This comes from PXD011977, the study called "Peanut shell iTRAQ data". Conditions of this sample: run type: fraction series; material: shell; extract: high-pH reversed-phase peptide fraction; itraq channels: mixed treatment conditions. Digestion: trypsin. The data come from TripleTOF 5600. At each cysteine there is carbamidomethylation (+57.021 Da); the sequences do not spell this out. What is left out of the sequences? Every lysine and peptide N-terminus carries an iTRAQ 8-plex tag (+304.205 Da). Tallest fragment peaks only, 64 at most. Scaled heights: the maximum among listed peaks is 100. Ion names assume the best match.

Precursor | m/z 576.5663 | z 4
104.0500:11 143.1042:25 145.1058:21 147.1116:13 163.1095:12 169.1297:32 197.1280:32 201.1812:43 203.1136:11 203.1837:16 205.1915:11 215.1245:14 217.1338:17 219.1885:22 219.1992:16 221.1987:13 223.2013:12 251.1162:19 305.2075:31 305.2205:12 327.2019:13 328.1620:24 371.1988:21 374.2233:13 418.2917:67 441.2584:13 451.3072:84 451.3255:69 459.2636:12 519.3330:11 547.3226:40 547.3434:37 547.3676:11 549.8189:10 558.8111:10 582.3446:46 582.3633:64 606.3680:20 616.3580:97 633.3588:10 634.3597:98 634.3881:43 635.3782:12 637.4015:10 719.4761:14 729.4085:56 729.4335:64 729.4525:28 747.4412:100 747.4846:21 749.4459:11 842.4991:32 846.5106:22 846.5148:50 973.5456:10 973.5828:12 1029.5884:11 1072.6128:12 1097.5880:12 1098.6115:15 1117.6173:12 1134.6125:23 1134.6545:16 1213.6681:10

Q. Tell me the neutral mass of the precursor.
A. 2302.236 Da, where the mass equals 4 times (m/z − 1.00728).

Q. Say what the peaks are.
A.
- y1+, 451.3255
- y2+, 582.3633
- y3+, 729.4335
- y4+, 842.4991
- y5+, 973.5456
- y6+, 1072.6128
- b1+, 418.2917
- b2+, 547.3434
- b3+, 634.3597
- b4+, 747.4412
- b5+, 846.5148
- b8+, 1134.6125
- b3-H2O+, 616.3580
- b4-H2O+, 729.4525
- b7-H2O+, 1029.5884
- b8-NH3+, 1117.6173
- b9-H2O+, 1213.6681
- a2+, 519.3330
- a3+, 606.3680
- int. PV, 197.1280
- int. LVN, 327.2019
- M immonium, 104.0500
- whole tag, 305.2075

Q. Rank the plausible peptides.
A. LESLVNSSPVMLFMK (confidence 0.99)